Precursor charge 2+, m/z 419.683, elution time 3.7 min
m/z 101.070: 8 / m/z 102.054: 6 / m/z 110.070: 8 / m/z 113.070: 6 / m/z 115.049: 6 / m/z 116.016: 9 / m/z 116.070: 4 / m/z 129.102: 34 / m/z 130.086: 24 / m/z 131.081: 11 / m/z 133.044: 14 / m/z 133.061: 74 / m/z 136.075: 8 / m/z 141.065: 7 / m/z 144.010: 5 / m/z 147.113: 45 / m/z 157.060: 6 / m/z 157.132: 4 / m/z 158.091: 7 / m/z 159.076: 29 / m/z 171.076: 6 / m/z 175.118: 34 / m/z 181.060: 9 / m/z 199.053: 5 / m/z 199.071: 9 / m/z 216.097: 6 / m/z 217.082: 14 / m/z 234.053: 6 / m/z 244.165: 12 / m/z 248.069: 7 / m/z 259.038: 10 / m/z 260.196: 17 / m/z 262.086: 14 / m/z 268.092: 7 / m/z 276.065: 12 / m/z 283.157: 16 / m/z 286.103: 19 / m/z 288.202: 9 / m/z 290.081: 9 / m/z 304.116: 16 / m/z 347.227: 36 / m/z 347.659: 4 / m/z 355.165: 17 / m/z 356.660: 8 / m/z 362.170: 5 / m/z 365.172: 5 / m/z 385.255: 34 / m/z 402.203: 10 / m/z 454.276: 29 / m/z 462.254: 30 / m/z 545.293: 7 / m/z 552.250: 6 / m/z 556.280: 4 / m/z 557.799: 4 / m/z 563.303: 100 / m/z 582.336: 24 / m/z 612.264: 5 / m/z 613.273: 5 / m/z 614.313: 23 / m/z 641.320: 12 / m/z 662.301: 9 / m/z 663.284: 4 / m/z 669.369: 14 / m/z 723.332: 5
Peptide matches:
1) DC(+57.02)TDSLK	0.99
Mods: carbamidomethylation on C2
Molecular formula: C32H55N9O15S
Calculated mass: 837.3538 Da
Matched intensity: 39%
Precursor neutral mass: 837.351 Da
Residues whose order the peaks leave open: none
What each peak is: 129.102 y1-H2O | 130.086 y1-NH3 | 133.044 imm(C(cam)) | 147.113 y1 | 248.069 a2 | 260.196 y2 | 276.065 b2 | 286.103 TDS-H2O internal | 304.116 TDS internal | 347.227 y3 | 362.170 y6²⁺ | 462.254 y4 | 545.293 y5-H2O | 563.303 y5 | 723.332 y6

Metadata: Enzymatic digestion was performed using trypsin. Mass spectrometer: Orbitrap Fusion Lumos.